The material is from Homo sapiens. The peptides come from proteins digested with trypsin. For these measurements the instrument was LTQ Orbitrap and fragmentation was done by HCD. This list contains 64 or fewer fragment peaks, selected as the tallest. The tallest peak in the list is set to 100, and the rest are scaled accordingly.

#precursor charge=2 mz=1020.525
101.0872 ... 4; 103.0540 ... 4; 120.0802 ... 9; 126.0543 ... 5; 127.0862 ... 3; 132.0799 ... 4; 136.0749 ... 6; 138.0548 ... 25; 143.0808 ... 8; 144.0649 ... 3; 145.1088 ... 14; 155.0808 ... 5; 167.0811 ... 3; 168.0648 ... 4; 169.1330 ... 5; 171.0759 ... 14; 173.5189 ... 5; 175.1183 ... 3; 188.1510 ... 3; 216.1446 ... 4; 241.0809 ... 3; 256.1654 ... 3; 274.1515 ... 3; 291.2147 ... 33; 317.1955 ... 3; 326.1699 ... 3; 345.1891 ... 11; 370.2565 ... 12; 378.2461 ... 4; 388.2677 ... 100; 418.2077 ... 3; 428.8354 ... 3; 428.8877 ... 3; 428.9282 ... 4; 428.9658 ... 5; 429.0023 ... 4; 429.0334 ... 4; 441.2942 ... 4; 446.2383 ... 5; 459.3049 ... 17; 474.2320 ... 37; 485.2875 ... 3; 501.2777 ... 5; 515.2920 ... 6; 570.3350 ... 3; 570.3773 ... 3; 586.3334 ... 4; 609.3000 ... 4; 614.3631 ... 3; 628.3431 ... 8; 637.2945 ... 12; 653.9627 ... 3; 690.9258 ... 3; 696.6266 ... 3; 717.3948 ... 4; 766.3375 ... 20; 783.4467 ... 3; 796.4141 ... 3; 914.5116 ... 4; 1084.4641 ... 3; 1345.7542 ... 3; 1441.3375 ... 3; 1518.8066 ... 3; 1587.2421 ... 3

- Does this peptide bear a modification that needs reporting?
  Yes. Modification(s): an iTRAQ 4-plex tag on the N-terminus and an iTRAQ 4-plex tag on K15.

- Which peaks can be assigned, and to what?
  y1+ +K[+144.1021] 291.2147
y2+ +P 388.2677
y3+ +A 459.3049
y5+ +EE 717.3948
b1+ +[+144.1021]-A 216.1446
b2+ +E 345.1891
b3+ +E 474.2320
b4+ +Y 637.2945
b5+ +E 766.3375
y2-H2O+ 370.2565
y3-H2O+ 441.2942
y4-H2O+ 570.3350
a1+ 188.1510
a2+ 317.1955
a3+ 446.2383
a4+ 609.3000
internal PVE 326.1699
imm F 120.0802
imm Y 136.0749
cleaved tag 145.1088

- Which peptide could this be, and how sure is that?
  1. [+144.1021]-AEEYEFLTPVEEAPK[+144.1021], probability 99%